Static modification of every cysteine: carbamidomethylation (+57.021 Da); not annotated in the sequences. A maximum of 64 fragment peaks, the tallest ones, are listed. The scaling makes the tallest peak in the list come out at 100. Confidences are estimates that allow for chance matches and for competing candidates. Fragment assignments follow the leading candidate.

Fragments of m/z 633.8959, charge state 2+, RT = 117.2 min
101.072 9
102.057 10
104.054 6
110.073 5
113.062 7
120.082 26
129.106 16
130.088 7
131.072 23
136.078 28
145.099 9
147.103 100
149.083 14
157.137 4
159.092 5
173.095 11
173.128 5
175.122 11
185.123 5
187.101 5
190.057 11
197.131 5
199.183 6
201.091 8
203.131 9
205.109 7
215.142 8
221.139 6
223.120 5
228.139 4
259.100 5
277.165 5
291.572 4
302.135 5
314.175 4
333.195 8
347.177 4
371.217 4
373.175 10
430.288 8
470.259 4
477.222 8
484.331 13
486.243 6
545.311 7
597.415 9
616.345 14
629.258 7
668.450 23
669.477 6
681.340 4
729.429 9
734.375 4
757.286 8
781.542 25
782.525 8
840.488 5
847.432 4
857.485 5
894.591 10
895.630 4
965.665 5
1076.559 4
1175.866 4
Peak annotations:
* 102.057 = E immonium
* 145.099 = a2
* 173.095 = b2
* 175.122 = y1
* 302.135 = b3
* 373.175 = b4
* 484.331 = y4
* 597.415 = y5
* 668.450 = y6
* 781.542 = y7
* 965.665 = y9
Candidate sequences:
#1 TAEALLALPVLR | 0.90
Mods: none
Elemental formula: C58H103N15O16
Share of listed intensity explained: 21%
From protein: Membrane-associated tyrosine- and threonine-specific cdc2-inhibitory kinase (PKMYT1, Q99640)
Protein positions: 349-360
Taxon: Homo sapiens
Observed mass: 1265.777 Da
Cleavage: one end was not made by the enzyme
Residues the ladder does not order: T1-A2, P9-L11

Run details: organism=Homo sapiens. Proteins were subjected to digestion with trypsin. The spectra come from Q Exactive, and fragmentation was by HCD.